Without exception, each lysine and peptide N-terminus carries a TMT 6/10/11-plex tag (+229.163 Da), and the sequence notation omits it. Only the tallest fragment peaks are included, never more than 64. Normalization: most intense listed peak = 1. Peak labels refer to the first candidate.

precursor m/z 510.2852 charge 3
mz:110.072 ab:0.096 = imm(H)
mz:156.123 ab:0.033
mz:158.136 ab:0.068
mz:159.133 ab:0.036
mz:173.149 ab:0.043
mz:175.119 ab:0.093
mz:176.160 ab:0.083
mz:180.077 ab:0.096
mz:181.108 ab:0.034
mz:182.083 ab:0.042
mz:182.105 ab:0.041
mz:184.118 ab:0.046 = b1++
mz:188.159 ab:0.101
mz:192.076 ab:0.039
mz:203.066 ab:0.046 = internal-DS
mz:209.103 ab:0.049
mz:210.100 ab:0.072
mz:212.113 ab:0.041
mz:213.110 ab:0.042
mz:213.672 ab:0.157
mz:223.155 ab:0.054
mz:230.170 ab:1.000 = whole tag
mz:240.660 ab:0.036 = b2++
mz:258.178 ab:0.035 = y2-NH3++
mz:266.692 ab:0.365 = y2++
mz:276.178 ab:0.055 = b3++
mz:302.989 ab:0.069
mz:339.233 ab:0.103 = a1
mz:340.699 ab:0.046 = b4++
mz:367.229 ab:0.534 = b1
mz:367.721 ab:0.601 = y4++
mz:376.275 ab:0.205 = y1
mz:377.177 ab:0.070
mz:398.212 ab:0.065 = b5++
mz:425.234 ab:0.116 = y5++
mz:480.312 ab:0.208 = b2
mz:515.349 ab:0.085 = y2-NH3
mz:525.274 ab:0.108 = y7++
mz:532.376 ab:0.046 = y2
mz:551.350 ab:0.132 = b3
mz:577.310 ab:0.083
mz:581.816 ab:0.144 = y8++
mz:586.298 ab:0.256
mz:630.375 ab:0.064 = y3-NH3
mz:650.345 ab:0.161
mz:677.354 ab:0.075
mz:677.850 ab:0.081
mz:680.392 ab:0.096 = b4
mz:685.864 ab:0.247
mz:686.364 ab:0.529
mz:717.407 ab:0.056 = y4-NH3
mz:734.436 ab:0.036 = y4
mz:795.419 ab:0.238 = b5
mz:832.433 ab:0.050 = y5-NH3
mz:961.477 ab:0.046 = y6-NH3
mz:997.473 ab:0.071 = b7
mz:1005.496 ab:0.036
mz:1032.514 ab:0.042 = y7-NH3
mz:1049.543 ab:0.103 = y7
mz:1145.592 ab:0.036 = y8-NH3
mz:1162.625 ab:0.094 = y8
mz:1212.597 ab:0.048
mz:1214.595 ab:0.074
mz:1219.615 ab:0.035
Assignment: HIAEDSDRK, 99%
Monoisotopic mass: 1527.8411 Da
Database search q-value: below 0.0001
From protein: Tropomyosin 2 (TPM2, A0A3Q2H546)
Residues: 178-186
Species: Equus caballus
Order taken from the database: S6-D7

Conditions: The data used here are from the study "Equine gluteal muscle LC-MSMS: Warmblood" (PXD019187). Material from Equus caballus was analysed. The sample: strain: Warmblood; material: gluteus medius muscle; mixed groups: myofibrillar myopathy and control horses in one TMT10 set; extract: RIPA buffer protein extract, tryptic peptides. Peptides were produced with trypsin as the protease. For these measurements the instrument was Q Exactive HF.